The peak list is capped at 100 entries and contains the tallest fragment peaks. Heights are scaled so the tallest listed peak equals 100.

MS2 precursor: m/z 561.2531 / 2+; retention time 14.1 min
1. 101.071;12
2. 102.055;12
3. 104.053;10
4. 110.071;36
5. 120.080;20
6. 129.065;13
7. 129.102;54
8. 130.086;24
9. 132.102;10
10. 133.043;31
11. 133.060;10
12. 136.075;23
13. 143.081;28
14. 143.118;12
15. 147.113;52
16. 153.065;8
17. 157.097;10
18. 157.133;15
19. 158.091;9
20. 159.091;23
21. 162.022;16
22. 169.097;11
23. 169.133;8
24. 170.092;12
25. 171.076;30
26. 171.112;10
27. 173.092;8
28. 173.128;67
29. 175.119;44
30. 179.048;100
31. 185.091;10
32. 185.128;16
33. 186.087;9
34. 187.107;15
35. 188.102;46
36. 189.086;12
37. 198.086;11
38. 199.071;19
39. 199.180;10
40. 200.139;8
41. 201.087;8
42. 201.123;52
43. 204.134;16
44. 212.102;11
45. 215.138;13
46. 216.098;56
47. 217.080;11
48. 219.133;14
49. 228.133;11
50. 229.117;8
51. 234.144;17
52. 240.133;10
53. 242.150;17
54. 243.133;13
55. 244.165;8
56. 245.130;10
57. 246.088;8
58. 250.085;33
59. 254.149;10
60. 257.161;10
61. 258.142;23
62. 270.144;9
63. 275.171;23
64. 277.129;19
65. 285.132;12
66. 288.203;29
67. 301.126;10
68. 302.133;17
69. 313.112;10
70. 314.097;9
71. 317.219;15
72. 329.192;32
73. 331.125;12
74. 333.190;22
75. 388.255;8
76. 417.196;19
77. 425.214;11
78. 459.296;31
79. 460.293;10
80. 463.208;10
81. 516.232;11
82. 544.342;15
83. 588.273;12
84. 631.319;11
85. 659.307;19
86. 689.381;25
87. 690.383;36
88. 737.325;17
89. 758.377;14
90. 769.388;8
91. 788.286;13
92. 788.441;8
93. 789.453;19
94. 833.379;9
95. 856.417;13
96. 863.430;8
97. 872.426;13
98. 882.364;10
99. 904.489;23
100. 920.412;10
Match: TSVHYAVNAC[+57.0215]
Estimated probability: 0.99
Mods: carbamidomethylation on C10; Formula: C47H72N14O16S; Monoisotopic mass: 1120.4971 Da; Precursor error: -4.9 ppm; Bond coverage: 7 of 9; Precursor neutral mass: 1120.492 Da; Specificity: one end was not made by the enzyme
Annotation: 179.048 (y1), 250.085 (y2), 189.086 (b2), 425.214 (b4), 588.273 (b5), 659.307 (b6), 758.377 (b7), 872.426 (b8), 171.076 (b2-H2O), 270.144 (b3-H2O), 631.319 (a6), 110.071 (imm. H), 133.043 (imm. C(cam)), 136.075 (imm. Y)

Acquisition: Biological source: Arabidopsis thaliana. Experimental condition: material: anthers; time: flower stage 12-15; genotype: QQS overexpression (35S:QQS-Flag); extract: anti-FLAG immunoprecipitation. enzyme=trypsin. Run on LTQ, fragmented with HCD.